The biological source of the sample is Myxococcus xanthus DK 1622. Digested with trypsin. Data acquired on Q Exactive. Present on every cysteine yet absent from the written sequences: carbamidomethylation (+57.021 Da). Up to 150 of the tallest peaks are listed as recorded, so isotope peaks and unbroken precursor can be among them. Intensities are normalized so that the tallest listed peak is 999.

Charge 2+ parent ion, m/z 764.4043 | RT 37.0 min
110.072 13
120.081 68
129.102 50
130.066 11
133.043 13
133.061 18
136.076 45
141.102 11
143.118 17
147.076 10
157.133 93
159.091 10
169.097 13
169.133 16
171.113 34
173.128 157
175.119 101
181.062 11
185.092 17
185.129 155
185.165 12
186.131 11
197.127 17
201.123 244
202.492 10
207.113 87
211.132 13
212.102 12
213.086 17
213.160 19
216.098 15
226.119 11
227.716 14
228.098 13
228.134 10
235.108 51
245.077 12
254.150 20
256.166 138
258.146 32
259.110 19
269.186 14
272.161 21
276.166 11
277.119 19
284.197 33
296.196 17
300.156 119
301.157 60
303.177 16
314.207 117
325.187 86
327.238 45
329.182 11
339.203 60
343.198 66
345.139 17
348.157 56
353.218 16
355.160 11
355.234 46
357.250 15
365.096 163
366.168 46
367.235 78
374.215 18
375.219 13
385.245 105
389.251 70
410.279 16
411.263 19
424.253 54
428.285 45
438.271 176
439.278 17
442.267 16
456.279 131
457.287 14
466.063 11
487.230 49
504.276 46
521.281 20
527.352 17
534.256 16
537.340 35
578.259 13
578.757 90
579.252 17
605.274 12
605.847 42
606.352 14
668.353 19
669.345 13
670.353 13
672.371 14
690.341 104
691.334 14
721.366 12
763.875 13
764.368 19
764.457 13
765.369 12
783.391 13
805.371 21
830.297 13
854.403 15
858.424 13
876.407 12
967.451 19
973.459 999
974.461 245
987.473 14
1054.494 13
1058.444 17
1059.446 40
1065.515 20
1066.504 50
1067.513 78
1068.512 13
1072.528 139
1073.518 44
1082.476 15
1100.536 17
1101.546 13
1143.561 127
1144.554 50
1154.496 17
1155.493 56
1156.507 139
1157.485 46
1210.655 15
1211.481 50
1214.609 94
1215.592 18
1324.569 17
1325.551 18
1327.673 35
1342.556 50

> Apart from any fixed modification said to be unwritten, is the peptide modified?
Nope.

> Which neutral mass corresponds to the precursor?
(m/z − 1.00728) × 2 = 1526.794 Da.

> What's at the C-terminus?
R (arginine).

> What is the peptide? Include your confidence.
TVLAAVPADADDITR 0.99

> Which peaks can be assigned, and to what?
141.102 → int PA-CO
143.118 → int AV-CO
157.133 → int LA-CO
169.097 → int PA
169.133 → int VP-CO
171.113 → int AV
173.128 → a2
175.119 → y1
185.129 → int LA
185.165 → int VL-CO
186.131 → int LA M+1
197.127 → int VP
201.123 → b2
213.160 → int VL
256.166 → int LAA
276.166 → y2
284.197 → int VLA
296.196 → b3-H2O
314.207 → b3
339.203 → int AAVP
355.160 → int PADA
355.234 → int VLAA
357.250 → a4
367.235 → b4-H2O
385.245 → b4
389.251 → y3
428.285 → a5
438.271 → b5-H2O
439.278 → b5-H2O M+1
456.279 → b5
457.287 → b5 M+1
487.230 → y9^2
504.276 → y4
537.340 → b6-H2O
690.341 → y6
805.371 → y7
876.407 → y8
973.459 → y9
974.461 → y9 M+1
1072.528 → y10
1143.561 → y11
1214.609 → y12
1327.673 → y13

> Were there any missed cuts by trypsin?
None were missed.

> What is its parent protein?
Dipeptidyl-peptidase (MXAN_2498, Q1D9F6), residues 131 to 145.

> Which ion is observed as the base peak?
That peak, m/z 973.459, is y9: the last 9 residues (PADADDITR), charge 1+.